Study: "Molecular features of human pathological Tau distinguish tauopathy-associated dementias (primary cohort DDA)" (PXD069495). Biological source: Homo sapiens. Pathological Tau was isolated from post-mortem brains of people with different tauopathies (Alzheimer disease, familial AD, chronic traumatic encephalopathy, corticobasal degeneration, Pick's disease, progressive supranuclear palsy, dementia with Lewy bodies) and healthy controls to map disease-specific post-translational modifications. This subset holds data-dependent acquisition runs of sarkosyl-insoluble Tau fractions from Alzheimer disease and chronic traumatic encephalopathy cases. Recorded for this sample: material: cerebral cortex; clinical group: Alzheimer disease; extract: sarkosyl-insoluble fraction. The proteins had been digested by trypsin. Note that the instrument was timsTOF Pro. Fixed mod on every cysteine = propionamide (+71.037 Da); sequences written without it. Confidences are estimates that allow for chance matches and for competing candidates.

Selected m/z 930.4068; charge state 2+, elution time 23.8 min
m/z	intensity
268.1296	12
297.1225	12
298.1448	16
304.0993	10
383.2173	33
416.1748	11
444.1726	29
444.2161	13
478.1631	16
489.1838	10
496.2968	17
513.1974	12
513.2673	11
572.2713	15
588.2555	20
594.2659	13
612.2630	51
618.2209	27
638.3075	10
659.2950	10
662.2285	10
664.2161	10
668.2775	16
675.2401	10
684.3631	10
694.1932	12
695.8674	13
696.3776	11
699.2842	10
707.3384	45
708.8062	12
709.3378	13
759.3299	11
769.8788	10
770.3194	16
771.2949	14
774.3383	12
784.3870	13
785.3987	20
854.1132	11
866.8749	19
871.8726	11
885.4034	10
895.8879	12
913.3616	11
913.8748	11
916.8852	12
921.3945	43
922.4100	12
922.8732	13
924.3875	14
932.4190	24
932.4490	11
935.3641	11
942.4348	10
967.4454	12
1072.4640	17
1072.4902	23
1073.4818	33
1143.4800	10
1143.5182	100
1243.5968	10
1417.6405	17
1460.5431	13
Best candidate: EANECVACNCNLHAR [confident, 99%]
PTMs: only the fixed ones; Molecular formula: C72H118N26O26S3; Error: +6.3 ppm; Explained intensity: 35%; Bond coverage: 7 of 14; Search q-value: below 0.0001; Protein match: Netrin-1 (NTN1, O95631); Taxon: Homo sapiens; Observed mass: 1858.799 Da; Residues the ladder does not order: E1-E4, C8-N9, C10-N11, H13-R15
Assigned peaks: 383.2173 y3 +HAR | 496.2968 y4 +L | 784.3870 y6 +CN | 1072.4902 y8 +CN | 1143.5182 y9 +A | 572.2713 y9^2 | 708.8062 y11^2 +CV | 444.1726 b4 | 618.2209 b5 +C | 297.1225 b3-H2O | 699.2842 b6-H2O | 770.3194 b7-H2O | 771.2949 b7-NH3 | 1460.5431 b12-NH3 | 921.3945 p-H2O^2